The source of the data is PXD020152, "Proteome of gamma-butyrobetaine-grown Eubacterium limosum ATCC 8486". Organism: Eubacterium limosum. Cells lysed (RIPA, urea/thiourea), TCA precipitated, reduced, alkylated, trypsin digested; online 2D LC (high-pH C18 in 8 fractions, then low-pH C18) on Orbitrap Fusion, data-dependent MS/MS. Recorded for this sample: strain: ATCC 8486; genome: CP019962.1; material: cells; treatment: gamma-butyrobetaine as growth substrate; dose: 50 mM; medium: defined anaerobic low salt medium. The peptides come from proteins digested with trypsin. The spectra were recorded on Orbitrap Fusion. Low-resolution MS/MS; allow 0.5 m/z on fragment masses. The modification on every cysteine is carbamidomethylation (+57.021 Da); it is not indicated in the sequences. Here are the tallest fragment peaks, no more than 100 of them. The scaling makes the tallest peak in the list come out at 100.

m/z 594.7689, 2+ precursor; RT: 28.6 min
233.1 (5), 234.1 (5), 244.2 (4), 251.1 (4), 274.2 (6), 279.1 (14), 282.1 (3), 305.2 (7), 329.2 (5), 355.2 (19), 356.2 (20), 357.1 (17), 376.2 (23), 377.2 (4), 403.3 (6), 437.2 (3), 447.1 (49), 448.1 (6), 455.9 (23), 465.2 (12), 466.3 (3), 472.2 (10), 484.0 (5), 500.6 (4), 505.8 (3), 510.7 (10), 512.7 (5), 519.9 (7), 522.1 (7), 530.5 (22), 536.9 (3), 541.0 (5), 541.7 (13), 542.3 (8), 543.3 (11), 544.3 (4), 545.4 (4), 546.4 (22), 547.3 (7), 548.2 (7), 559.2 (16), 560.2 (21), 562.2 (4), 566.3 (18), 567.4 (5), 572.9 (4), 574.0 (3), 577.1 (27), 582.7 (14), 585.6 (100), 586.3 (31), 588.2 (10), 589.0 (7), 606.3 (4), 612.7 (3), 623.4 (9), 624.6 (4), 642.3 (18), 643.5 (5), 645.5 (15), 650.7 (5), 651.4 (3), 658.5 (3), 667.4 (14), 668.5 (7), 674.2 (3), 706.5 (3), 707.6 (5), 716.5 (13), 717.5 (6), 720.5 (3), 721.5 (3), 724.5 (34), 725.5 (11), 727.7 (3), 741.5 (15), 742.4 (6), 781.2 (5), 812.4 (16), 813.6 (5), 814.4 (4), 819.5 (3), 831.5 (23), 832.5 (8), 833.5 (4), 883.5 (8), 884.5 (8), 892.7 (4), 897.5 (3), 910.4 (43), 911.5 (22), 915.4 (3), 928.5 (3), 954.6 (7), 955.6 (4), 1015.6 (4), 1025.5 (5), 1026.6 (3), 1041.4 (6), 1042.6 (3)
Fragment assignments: 274.2: y(2), 403.3: y(3), 566.3: y(4), 667.4: y(5), 724.5: y(6), 910.4: y(7), 455.9: y(7)++, 1025.5: y(8), 279.1: b(2), 465.2: b(3), 522.1: b(4), 623.4: b(5), 915.4: b(7), 447.1: b(3)-H2O, 251.1: a(2), 437.2: a(3), 585.6: parent-H2O++, 448.1: b(3)-H2O isotope, 466.3: b(3) isotope, 567.4: y(4) isotope, 624.6: b(5) isotope, 668.5: y(5) isotope, 725.5: y(6) isotope, 911.5: y(7) isotope, 1026.6: y(8) isotope
Ranked matches:
- YDWGTYEVR [99%]
Formula: C55H73N13O17
Monoisotopic mass: 1187.5247 Da
Mass error: -1.3 ppm
Bonds covered: 7 of 8
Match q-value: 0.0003